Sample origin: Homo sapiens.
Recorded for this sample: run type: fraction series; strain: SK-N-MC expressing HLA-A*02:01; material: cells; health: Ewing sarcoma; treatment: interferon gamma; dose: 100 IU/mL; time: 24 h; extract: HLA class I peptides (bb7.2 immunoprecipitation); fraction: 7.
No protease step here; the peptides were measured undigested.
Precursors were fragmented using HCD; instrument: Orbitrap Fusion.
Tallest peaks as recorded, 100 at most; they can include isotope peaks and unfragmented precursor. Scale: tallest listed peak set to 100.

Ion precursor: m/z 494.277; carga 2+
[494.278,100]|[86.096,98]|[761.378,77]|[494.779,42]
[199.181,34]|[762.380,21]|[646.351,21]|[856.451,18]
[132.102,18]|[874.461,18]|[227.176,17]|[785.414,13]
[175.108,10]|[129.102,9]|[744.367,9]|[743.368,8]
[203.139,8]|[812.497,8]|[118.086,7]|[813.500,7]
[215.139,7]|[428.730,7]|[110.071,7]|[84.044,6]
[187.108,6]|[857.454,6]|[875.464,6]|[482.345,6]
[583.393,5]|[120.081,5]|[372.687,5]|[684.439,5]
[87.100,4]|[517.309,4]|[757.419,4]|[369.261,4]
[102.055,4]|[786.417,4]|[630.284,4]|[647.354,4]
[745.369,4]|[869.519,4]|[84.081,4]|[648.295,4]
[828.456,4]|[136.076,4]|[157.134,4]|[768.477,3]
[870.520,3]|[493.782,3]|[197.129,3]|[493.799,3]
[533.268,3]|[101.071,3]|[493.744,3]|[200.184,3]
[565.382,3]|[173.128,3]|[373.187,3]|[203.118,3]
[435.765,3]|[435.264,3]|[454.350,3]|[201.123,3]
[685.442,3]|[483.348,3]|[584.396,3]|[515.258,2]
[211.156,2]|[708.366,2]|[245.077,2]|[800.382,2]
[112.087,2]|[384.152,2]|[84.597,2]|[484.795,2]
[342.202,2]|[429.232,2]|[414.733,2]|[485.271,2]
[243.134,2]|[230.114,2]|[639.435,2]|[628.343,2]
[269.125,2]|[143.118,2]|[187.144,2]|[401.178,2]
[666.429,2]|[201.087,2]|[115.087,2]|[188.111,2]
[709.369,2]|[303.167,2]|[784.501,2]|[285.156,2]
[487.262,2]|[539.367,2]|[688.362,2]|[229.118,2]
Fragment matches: 132.102 is y1+; 203.139 is y2+; 517.309 is y5+; 646.351 is y6+; 761.378 is y7+; 874.461 is y8+; 227.176 is b2+; 342.202 is b3+; 785.414 is b7+; 856.451 is b8+; 428.730 is b8++; 628.343 is y6-H2O+; 743.368 is y7-H2O+; 199.181 is a2+; 757.419 is a7+; 828.456 is a8+; 485.271 is p-H2O++; 494.278 is p++; 201.123 is int LD-CO; 229.118 is int LD; 230.114 is int SAA; 245.077 is int DE; 401.178 is int DER; 84.044 is E-H2O immonium; 86.096 is L/I immonium; 102.055 is E immonium; 112.087 is R-NH3 immonium; 87.100 is L/I immonium M+1; 200.184 is a2+ M+1; 429.232 is b8++ M+1; 494.779 is p++ M+1; 647.354 is y6+ M+1; 762.380 is y7+ M+1; 786.417 is b7+ M+1; 857.454 is b8+ M+1; 875.464 is y8+ M+1
Call: LLDERSAAL
Reliability: firm
Other candidates: none close
Modified residues: none | Molecular formula: C42H74N12O15 | Matched intensity: 71% | Bond coverage: 6 of 8 | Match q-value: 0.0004 | Protein's organism: Homo sapiens | Order not fixed by the main ion series: R5-A7